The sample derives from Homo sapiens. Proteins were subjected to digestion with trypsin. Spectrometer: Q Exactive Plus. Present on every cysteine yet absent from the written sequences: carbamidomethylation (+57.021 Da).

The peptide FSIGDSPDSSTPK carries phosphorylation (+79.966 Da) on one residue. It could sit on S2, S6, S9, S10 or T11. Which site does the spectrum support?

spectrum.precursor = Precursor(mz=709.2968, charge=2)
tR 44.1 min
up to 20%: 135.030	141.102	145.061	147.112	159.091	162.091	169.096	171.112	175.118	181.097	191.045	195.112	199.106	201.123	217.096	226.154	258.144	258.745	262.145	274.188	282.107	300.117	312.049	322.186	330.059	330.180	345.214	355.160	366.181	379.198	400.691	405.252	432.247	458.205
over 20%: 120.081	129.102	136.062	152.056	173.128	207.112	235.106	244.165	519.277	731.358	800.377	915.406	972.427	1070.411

The location is S6: FSIGDS(ph)PDSSTPK. Putting the modification on S6 matches y7 2+ at 366.181, y5 at 519.277 and y7 at 731.358; putting it on S9 does not. b2 at 235.106 and y10 at 1070.411 will fit S6 but will not fit S2. Modification at S6 explains y4 at 432.247, y5 at 519.277 and y7 at 731.358; modification at S10 does not.

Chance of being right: 99%
Fragment annotation: imm. F 120.081, y1-H2O 129.102, y1 147.112, int(IG) 171.112, int(SI-CO) 173.128, int(TP-H2O) 181.097, int(TP) 199.106, int(SI) 201.123, a2 207.112, b2-H2O 217.096, y2-H2O 226.154, b2 235.106, y2 244.165, int(SIG) 258.144, int(PDS-H2O) 282.107, int(PDS) 300.117, b3-H2O 330.180, y3 345.214, y7 2+ 366.181, y8-H3PO4 2+ 400.691, y4 432.247, y9-H3PO4 2+ 458.205, y5 519.277, y7 731.358, y8-H3PO4 800.377, y9-H3PO4 915.406, y10-H3PO4 972.427, y10 1070.411